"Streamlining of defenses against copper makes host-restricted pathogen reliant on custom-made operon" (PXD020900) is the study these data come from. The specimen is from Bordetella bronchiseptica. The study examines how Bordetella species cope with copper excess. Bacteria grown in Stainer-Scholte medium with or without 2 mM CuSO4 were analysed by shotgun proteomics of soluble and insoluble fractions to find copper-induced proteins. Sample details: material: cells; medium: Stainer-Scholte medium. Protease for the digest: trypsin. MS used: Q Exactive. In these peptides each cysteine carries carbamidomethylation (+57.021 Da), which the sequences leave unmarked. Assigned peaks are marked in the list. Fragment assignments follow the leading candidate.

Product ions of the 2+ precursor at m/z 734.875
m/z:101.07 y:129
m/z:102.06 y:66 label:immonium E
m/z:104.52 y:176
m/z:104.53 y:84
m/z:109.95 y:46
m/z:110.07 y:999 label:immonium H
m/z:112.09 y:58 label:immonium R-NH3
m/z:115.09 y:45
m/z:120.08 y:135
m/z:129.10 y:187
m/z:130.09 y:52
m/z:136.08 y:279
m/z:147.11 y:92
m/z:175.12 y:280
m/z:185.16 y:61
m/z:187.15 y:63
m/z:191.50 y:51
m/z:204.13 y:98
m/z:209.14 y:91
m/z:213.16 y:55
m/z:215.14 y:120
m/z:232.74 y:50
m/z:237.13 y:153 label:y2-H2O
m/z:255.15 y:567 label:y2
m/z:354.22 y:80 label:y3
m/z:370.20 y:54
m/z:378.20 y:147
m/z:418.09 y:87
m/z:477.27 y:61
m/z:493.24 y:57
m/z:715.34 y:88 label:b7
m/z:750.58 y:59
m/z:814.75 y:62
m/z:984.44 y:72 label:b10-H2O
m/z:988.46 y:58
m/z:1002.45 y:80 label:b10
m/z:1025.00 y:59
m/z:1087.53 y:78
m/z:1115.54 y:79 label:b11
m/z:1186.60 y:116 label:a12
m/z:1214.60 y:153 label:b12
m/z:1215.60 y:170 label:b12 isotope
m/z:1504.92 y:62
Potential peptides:
#1 RAVSGEDEGTLVHV (prob. 90%)
Modified residues: none
Molecular formula: C61H101N19O23
Explained intensity: 48%
Bond coverage: 4 of 13
Protein's organism: Bordetella bronchiseptica
Neutral mass: 1467.735 Da
Order taken from the database: R1-D7, E8-T10, H13-V14